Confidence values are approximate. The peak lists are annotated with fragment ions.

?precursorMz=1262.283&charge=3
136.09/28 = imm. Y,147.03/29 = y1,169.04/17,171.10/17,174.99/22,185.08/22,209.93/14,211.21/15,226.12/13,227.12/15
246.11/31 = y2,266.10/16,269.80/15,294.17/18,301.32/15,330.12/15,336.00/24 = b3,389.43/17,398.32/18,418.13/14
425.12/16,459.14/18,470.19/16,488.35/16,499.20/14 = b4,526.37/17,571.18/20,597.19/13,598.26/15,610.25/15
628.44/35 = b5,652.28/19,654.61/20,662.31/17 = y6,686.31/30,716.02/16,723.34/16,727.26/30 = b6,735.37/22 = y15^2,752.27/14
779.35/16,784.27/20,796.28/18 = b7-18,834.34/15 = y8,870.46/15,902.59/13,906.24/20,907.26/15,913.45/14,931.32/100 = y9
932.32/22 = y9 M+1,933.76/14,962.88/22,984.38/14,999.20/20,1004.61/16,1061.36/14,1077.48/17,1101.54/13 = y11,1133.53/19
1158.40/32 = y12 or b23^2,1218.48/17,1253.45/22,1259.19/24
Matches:
* DGYYEVSVDKTN[Deamidated]GEVTLAGGATSPLTGGLPATATEDVK - low, 55%
Measured neutral mass: 3783.827 Da

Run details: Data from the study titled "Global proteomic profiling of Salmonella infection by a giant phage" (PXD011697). The analysed material came from Salmonella phage SPN3US. Experimental condition: material: cells; medium: M9CA medium with glucose. The sample was digested using trypsin. Acquired on Orbitrap Fusion Lumos. Fragment tolerance: 0.5 m/z.